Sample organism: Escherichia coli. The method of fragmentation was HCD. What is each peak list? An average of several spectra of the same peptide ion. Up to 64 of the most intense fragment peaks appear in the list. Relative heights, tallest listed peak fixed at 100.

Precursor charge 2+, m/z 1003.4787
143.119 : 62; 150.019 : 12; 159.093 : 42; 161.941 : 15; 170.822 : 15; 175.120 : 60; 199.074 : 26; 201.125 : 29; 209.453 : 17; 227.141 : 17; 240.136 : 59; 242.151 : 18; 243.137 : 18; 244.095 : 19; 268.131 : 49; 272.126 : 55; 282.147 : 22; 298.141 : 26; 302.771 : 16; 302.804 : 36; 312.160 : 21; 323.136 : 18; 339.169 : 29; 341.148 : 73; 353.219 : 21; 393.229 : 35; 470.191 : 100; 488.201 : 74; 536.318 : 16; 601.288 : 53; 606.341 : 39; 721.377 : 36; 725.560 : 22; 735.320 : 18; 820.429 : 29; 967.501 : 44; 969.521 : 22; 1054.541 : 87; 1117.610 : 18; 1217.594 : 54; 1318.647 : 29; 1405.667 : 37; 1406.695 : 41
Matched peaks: 175.12 -> y1 | 201.13 -> int. LS | 243.14 -> int. EL | 272.13 -> b2 | 341.15 -> b3-H2O | 393.23 -> y3 | 470.19 -> b4-H2O | 488.20 -> b4 | 601.29 -> b5 | 606.34 -> y5 | 721.38 -> y6 | 820.43 -> y7 | 967.50 -> y8 | 1054.54 -> y9 | 1217.59 -> y10 | 1318.65 -> y11 | 1405.67 -> y12
Top hit: [Carbamyl]-DLSELSTYSFVDNVAFR (prob. 99%)
Mods: carbamylation on the N-terminus; Chemical formula: C89H132N22O31; Calculated monoisotopic mass: 2004.9429 Da; Explained intensity: 56%; Bonds covered: 12 of 16